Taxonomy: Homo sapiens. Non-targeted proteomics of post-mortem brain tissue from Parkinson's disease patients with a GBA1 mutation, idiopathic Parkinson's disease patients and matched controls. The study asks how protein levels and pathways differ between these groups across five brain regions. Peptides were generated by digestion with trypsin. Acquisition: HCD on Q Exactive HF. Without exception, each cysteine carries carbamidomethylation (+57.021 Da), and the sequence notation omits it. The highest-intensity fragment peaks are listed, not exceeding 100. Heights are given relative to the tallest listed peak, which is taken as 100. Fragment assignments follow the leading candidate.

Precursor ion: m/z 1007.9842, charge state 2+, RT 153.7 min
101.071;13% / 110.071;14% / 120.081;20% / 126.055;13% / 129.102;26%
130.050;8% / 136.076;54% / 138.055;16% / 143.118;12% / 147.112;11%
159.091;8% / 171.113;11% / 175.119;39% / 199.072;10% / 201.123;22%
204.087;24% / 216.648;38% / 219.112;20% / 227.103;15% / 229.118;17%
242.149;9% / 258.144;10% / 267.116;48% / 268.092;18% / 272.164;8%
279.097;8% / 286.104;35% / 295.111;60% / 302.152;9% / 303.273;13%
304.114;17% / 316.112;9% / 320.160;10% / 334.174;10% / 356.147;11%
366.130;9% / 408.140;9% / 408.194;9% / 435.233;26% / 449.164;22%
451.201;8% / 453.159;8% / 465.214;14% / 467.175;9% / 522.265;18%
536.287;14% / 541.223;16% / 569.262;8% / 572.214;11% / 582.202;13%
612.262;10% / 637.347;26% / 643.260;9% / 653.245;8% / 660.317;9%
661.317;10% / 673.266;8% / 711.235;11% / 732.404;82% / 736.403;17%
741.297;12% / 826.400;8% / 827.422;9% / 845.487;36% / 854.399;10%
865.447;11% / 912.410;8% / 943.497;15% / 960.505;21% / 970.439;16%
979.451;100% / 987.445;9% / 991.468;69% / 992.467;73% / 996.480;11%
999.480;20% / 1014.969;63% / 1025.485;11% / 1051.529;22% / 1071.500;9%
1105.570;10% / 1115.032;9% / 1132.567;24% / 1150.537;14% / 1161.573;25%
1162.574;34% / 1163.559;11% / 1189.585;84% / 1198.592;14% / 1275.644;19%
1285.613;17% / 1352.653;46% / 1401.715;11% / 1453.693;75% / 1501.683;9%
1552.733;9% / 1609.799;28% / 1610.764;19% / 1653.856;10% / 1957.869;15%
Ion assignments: 175.12 y1, 660.32 y5, 991.47 y8, 1161.57 y10, 541.22 b5, 612.26 b6, 741.30 b7, 854.40 b8, 912.41 b17-NH3²⁺, 826.40 a8, 999.48 parent-NH3²⁺, 101.07 immonium Q, 120.08 immonium F, 992.47 y8 M+1, 1162.57 y10 M+1
Ranked matches:
- (-17.03)-QGDKEAELGLPFSPLCDR (probable, 90%)
Mods: cyclisation to pyroglutamate on the N-terminus; Chemical formula: C87H135N23O30S; Monoisotopic mass: 2013.9466 Da; Precursor error: +3.6 ppm; Matched intensity: 18%; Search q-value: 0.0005; Observed mass: 2013.954 Da